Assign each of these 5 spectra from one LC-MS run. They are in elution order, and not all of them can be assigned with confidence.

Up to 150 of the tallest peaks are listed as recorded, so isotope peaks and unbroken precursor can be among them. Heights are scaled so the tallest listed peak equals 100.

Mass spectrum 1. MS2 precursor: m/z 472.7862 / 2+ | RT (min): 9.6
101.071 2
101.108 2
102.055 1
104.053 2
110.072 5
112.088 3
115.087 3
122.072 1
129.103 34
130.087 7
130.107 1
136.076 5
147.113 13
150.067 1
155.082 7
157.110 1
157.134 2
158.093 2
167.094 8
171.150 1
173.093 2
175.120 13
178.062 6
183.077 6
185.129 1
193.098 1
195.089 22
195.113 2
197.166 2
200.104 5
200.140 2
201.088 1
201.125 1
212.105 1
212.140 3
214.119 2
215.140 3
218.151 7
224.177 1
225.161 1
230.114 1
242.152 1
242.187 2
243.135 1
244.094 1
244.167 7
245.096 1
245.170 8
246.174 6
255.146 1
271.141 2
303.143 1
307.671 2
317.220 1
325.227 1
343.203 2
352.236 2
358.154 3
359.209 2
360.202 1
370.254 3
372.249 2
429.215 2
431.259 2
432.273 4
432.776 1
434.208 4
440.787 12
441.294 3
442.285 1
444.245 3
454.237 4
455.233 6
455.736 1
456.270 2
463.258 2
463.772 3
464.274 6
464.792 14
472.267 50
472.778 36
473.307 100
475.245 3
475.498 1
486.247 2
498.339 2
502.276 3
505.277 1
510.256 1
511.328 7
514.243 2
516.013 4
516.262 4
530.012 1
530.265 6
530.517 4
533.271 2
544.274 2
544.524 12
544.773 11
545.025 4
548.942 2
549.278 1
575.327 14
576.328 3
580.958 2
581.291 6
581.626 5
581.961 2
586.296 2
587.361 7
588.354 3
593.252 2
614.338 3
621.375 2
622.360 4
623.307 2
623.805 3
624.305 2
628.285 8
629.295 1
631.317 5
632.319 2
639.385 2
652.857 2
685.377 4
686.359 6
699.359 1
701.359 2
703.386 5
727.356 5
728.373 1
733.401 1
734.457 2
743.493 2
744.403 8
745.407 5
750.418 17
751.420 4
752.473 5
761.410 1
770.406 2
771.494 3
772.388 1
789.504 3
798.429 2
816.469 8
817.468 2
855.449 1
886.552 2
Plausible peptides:
#1 KLQPM[Oxidation]LAK (0.99)
Protein match: Membrane protein insertase YidC (yidC, Q72D53); Residues: 377-384; Organism: Nitratidesulfovibrio vulgaris
Identified fragments: {"147.113": "y1", "218.151": "y2", "575.327": "y5", "703.386": "y6", "816.469": "y7", "242.187": "b2", "614.338": "b5", "307.671": "b5++", "129.103": "y1-H2O", "130.087": "y1-NH3", "200.140": "y2-H2O", "201.125": "y2-NH3", "511.328": "y5-CH4SO", "639.385": "y6-CH4SO", "686.359": "y6-NH3", "752.473": "y7-CH4SO", "224.177": "b2-H2O", "225.161": "b2-NH3", "352.236": "b3-H2O", "734.457": "b7-CH4SO", "101.108": "a1", "440.787": "parent-CH4SO++", "464.274": "parent-NH3++", "101.071": "imm(Q)", "104.053": "imm(M)", "130.107": "y1-H2O iso1", "576.328": "y5 iso1", "817.468": "y7 iso1"}

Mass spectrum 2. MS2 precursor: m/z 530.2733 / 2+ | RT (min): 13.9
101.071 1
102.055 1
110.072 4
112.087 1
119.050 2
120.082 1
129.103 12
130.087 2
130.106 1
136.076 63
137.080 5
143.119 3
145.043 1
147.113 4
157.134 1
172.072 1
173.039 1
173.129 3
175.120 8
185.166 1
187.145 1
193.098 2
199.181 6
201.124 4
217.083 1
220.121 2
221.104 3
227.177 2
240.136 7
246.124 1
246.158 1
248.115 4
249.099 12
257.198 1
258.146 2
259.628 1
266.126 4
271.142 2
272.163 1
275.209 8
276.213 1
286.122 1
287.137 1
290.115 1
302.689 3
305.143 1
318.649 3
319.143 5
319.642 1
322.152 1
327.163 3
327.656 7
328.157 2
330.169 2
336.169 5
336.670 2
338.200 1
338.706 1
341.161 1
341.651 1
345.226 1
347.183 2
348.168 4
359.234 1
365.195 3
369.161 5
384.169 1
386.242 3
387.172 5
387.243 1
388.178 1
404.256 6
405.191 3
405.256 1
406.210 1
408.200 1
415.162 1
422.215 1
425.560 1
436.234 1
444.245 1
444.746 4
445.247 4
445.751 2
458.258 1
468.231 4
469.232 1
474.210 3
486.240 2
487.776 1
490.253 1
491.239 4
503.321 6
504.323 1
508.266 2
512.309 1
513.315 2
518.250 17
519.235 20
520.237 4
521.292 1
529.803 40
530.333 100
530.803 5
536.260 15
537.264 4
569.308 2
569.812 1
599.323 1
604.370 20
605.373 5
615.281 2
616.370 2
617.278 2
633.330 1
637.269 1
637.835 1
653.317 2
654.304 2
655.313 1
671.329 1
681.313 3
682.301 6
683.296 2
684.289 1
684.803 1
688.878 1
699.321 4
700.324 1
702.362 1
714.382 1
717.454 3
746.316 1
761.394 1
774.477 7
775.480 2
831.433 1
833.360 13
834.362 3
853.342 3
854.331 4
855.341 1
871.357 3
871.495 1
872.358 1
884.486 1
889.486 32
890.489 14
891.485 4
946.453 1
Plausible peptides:
#1 IISEM[Oxidation]AHSR (0.60)
#2 other (0.40)
Identified fragments: {"175.120": "y1", "617.278": "y5", "746.316": "y6", "833.360": "y7", "946.453": "y8", "227.177": "b2", "199.181": "a2", "102.055": "imm(E)", "110.072": "imm(H)", "112.087": "imm(R-NH3)", "834.362": "y7 iso1"}

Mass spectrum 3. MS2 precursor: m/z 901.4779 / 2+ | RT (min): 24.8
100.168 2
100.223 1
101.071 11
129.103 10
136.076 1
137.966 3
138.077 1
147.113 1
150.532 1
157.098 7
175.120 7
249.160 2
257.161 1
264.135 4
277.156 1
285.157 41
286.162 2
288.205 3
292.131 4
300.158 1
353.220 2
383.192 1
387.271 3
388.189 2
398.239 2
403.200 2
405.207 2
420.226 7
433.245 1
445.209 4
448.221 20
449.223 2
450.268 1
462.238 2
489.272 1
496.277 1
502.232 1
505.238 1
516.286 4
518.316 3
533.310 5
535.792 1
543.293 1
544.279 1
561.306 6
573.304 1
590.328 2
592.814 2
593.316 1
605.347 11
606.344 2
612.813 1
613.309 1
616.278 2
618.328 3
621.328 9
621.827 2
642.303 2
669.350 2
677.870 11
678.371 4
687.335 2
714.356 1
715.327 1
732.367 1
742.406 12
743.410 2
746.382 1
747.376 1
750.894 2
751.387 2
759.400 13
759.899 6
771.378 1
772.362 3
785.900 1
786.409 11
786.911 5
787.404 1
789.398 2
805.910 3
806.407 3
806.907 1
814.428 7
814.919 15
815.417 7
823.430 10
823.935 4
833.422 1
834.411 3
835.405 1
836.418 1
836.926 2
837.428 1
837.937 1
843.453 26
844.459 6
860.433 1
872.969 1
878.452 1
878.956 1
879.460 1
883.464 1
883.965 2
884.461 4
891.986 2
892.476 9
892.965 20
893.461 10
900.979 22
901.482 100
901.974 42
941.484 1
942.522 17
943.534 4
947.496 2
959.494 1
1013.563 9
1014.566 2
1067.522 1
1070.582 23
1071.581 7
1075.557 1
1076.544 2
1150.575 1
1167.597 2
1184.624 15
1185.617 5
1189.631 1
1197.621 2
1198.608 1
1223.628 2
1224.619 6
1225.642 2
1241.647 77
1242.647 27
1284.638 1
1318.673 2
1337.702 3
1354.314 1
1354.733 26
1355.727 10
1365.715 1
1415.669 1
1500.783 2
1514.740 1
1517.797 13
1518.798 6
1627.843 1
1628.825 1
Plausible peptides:
#1 GVQYLGNGAVTHSMVIR (0.99)
Protein match: Fructose-1,6-bisphosphatase (glpX, Q72BU5); Residues: 284-300; Organism: Nitratidesulfovibrio vulgaris
Identified fragments: {"175.120": "y1", "288.205": "y2", "387.271": "y3", "518.316": "y4", "605.347": "y5", "742.406": "y6", "843.453": "y7", "942.522": "y8", "1013.563": "y9", "1070.582": "y10", "535.792": "y10++", "1184.624": "y11", "592.814": "y11++", "1241.647": "y12", "621.328": "y12++", "1354.733": "y13", "677.870": "y13++", "1517.797": "y14", "759.400": "y14++", "823.430": "y15++", "872.969": "y16++", "157.098": "b2", "285.157": "b3", "448.221": "b4", "561.306": "b5", "618.328": "b6", "732.367": "b7", "789.398": "b8", "860.433": "b9", "959.494": "b10", "1284.638": "b13", "1415.669": "b14", "1514.740": "b15", "1627.843": "b16", "814.428": "b16++", "1167.597": "y11-NH3", "1223.628": "y12-H2O", "1224.619": "y12-NH3", "612.813": "y12-NH3++", "1337.702": "y13-NH3", "669.350": "y13-NH3++", "750.894": "y14-NH3++", "1628.825": "y15-NH3", "814.919": "y15-NH3++", "543.293": "b5-H2O", "544.279": "b5-NH3", "714.356": "b7-H2O", "771.378": "b8-H2O", "772.362": "b8-NH3", "941.484": "b10-H2O", "805.910": "b16-NH3++", "129.103": "a2", "257.161": "a3", "420.226": "a4", "533.310": "a5", "590.328": "a6", "892.476": "parent-H2O++", "892.965": "parent-NH3++", "901.482": "parent++", "249.160": "internal YL-CO", "264.135": "internal QY-CO", "277.156": "internal YL", "292.131": "internal QY", "462.238": "internal QYLG", "101.071": "imm(Q)", "136.076": "imm(Y)", "286.162": "b3 iso1", "449.223": "b4 iso1", "593.316": "y11++ iso1", "613.309": "y12-NH3++ iso1", "621.827": "y12++ iso1", "678.371": "y13++ iso1", "743.410": "y6 iso1", "759.899": "y14++ iso1", "806.407": "b16-NH3++ iso1", "806.907": "b16-NH3++ iso2", "815.417": "y15-NH3++ iso1", "823.935": "y15++ iso1", "844.459": "y7 iso1", "893.461": "parent-NH3++ iso1", "943.534": "y8 iso1", "1014.566": "y9 iso1", "1071.581": "y10 iso1", "1185.617": "y11 iso1", "1242.647": "y12 iso1", "1355.727": "y13 iso1", "1518.798": "y14 iso1"}

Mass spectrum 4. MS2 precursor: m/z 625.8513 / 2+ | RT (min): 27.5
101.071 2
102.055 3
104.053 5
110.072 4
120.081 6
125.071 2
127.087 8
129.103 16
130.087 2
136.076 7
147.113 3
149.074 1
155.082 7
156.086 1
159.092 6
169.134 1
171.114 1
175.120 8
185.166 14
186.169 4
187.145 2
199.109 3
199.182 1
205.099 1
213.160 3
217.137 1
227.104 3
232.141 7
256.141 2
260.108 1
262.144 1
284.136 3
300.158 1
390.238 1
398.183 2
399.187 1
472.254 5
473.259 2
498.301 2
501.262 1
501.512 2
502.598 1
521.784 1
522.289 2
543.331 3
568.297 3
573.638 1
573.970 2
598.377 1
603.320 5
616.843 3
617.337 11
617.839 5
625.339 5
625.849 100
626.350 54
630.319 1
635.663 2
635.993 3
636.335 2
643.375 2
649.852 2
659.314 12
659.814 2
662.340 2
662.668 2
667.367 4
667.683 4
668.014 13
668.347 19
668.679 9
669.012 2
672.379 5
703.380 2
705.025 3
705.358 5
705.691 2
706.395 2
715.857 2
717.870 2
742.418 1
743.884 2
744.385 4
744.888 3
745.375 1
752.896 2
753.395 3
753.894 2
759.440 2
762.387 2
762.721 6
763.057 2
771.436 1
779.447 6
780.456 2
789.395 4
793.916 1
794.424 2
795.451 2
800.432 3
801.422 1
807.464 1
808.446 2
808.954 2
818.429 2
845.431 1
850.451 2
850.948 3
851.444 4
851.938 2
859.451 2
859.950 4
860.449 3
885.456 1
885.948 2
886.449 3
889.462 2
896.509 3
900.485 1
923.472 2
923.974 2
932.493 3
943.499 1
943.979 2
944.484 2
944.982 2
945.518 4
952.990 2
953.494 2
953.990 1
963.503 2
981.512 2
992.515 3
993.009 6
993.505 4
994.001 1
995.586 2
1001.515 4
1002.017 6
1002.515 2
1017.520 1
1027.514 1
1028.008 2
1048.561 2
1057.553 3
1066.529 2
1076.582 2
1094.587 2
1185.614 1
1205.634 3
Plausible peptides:
#1 RLSDISQYLR (0.99)
Protein match: Peptide chain release factor subunit 1 (prf1, P61731); Residues: 39-48; Organism: Methanococcus maripaludis
Identified fragments: {"175.120": "y1", "779.447": "y6", "981.512": "y8", "1094.587": "y9", "472.254": "b4", "672.379": "b6", "800.432": "b7", "963.503": "b8", "1076.582": "b9", "616.843": "parent-H2O++", "617.337": "parent-NH3++", "625.849": "parent++", "101.071": "imm(Q)", "136.076": "imm(Y)", "473.259": "b4 iso1", "617.839": "parent-NH3++ iso1", "626.350": "parent++ iso1", "780.456": "y6 iso1"}

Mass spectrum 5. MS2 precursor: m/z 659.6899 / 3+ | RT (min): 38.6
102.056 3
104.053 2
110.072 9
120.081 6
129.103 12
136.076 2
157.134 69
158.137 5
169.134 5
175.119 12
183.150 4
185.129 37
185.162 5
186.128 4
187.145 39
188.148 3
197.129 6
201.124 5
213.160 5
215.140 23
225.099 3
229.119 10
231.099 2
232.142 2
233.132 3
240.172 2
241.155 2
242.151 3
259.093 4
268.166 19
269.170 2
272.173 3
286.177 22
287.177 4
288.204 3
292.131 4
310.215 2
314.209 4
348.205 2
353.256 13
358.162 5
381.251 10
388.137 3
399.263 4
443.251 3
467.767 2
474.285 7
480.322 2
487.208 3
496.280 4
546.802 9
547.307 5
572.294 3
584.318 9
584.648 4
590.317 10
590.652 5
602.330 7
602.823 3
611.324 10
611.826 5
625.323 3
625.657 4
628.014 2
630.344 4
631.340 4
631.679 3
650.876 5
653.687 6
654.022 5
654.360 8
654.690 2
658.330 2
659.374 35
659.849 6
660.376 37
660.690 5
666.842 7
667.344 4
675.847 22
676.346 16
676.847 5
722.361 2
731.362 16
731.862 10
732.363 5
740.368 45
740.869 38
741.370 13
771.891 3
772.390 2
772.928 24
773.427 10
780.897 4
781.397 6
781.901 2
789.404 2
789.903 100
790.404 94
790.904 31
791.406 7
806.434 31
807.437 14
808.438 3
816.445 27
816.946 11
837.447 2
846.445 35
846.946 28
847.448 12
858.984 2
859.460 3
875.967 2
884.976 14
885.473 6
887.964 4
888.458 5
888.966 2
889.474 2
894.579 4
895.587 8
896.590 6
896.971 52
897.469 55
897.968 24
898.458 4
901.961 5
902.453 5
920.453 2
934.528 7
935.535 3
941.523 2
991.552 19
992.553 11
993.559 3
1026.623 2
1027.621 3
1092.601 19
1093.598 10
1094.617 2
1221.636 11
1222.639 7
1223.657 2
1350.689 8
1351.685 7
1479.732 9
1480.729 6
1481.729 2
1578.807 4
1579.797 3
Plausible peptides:
#1 ALTIVEEETGKFGQWLR (0.99)
Protein match: Glutamyl-tRNA reductase (hemA, Q72C23); Residues: 321-337; Organism: Nitratidesulfovibrio vulgaris
Identified fragments: {"175.119": "y1", "288.204": "y2", "474.285": "y3", "806.434": "y6", "934.528": "y7", "467.767": "y7++", "991.552": "y8", "496.280": "y8++", "1092.601": "y9", "546.802": "y9++", "1221.636": "y10", "611.324": "y10++", "1350.689": "y11", "675.847": "y11++", "1479.732": "y12", "740.368": "y12++", "1578.807": "y13", "789.903": "y13++", "846.445": "y14++", "896.971": "y15++", "185.129": "b2", "286.177": "b3", "399.263": "b4", "789.404": "y6-NH3", "666.842": "y11-H2O++", "731.362": "y12-H2O++", "780.897": "y13-H2O++", "837.447": "y14-H2O++", "887.964": "y15-H2O++", "268.166": "b3-H2O", "381.251": "b4-H2O", "480.322": "b5-H2O", "157.134": "a2", "653.687": "parent-H2O+++", "187.145": "internal LT-CO", "197.129": "internal LT-H2O", "201.124": "internal VE-CO", "213.160": "internal IV", "215.140": "internal LT", "229.119": "internal VE", "231.099": "internal ET", "259.093": "internal EE", "314.209": "internal TIV", "358.162": "internal VEE", "388.137": "internal EEE", "443.251": "internal TIVE", "487.208": "internal VEEE", "102.056": "imm(E)", "120.081": "imm(F)", "158.137": "a2 iso1", "188.148": "internal LT-CO iso1", "269.170": "b3-H2O iso1", "547.307": "y9++ iso1", "611.826": "y10++ iso1", "654.022": "parent-H2O+++ iso1", "654.360": "parent-H2O+++ iso2", "654.690": "parent-H2O+++ iso3", "667.344": "y11-H2O++ iso1", "676.346": "y11++ iso1", "676.847": "y11++ iso2", "731.862": "y12-H2O++ iso1", "732.363": "y12-H2O++ iso2", "740.869": "y12++ iso1", "741.370": "y12++ iso2", "781.397": "y13-H2O++ iso1", "781.901": "y13-H2O++ iso2", "790.404": "y13++ iso1", "790.904": "y13++ iso2", "791.406": "y13++ iso3", "807.437": "y6 iso1", "808.438": "y6 iso2", "846.946": "y14++ iso1", "847.448": "y14++ iso2", "888.458": "y15-H2O++ iso1", "888.966": "y15-H2O++ iso2", "889.474": "y15-H2O++ iso3", "897.469": "y15++ iso1", "897.968": "y15++ iso2", "935.535": "y7 iso1", "992.553": "y8 iso1", "993.559": "y8 iso2", "1093.598": "y9 iso1", "1222.639": "y10 iso1", "1351.685": "y11 iso1", "1480.729": "y12 iso1", "1481.729": "y12 iso2"}

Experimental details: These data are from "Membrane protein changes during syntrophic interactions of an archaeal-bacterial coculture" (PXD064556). Species listed for the study: Nitratidesulfovibrio vulgaris str. Hildenborough and Methanococcus maripaludis S2. Sample details: material: whole cells; medium: CCMA medium, anaerobic, 37 °C; time: stationary phase. Proteins were cut into peptides with trypsin. The measurements used Orbitrap Exploris 480 as the mass spectrometer and HCD for fragmentation.